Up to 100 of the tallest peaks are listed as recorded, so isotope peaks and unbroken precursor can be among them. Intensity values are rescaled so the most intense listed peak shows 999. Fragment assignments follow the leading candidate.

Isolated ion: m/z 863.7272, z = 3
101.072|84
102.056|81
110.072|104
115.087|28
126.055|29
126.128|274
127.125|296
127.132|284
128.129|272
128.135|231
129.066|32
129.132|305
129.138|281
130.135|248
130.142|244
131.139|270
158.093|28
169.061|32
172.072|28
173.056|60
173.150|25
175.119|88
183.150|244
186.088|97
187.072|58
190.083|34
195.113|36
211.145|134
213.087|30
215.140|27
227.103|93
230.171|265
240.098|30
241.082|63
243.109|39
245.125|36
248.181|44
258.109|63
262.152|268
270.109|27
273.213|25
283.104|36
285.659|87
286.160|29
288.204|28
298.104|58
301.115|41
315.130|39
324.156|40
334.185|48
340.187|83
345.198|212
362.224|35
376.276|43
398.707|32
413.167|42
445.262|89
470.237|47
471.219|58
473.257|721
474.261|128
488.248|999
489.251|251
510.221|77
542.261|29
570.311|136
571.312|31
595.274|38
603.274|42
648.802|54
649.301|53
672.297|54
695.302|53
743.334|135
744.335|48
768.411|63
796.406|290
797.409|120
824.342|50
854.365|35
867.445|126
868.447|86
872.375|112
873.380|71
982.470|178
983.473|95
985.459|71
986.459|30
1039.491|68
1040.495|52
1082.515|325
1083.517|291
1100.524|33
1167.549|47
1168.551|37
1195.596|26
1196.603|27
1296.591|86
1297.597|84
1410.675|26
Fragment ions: y1 +R 175.119, y2 +S 262.152, y4 +PE 488.248, y5 +D 603.274, b1 +[+229.1629]-D 345.198, b2 +Q 473.257, b3 +P 570.311, b5 +PE 796.406, b6 +A 867.445, b7 +D 982.470, b8 +G 1039.491, b9 +Q 1167.549, b10 +E 1296.591, y1-NH3 158.093, y2-NH3 245.125, y4-H2O 470.237, y4-NH3 471.219, y6-H3PO4 672.297, y7-H3PO4 743.334, y8-H3PO4 872.375, y9-H3PO4 985.459, y10-H3PO4 1082.515, y11-H3PO4 1195.596, a2 445.262, a5 768.411, int. DG 173.056, int. LP-CO 183.150, int. GQ 186.088, int. AD 187.072, int. PP 195.113, int. LP 211.145, int. DP 213.087, int. PE 227.103, int. QE-H2O 240.098, int. QE 258.109, int. DGQ 301.115, int. GQE 315.130, int. PPE 324.156, int. ELP 340.187, int. PEAD 413.167, int. PPEAD 510.221, immonium Q 101.072, immonium E 102.056, intact tag 230.171, reporter 126.128, reporter 127.125, reporter 127.132, reporter 128.129, reporter 128.135, reporter 129.132, reporter 129.138, reporter 130.135, reporter 130.142, reporter 131.139, b2 13C 474.261, y4 13C 489.251, b3 13C 571.312, y7-H3PO4 13C 744.335, b5 13C 797.409, b6 13C 868.447, y8-H3PO4 13C 873.380, b7 13C 983.473, y9-H3PO4 13C 986.459, b8 13C 1040.495, y10-H3PO4 13C 1083.517, b9 13C 1168.551, y11-H3PO4 13C 1196.603, b10 13C 1297.597
Matches: {"[+229.1629]-DQPPEADGQELPLEAS[+79.9663]DPESR": "99%"}
Elemental formula: C102[13C]4H167N27[15N]O45P
Calculated monoisotopic mass: 2588.1482 Da
Matched intensity: 88%
Protein match: Calcium/calmodulin-dependent protein kinase kinase 2 (Camkk2, Q8C078)
Species: Mus musculus
Measured neutral mass: 2588.160 Da

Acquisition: The sample was sourced from Mus musculus. Conditions of this sample: method: TMT labelled, phosphopeptide enrichment, LC-MS/MS. Cleavage enzyme: trypsin. Spectra were acquired by HCD fragmentation.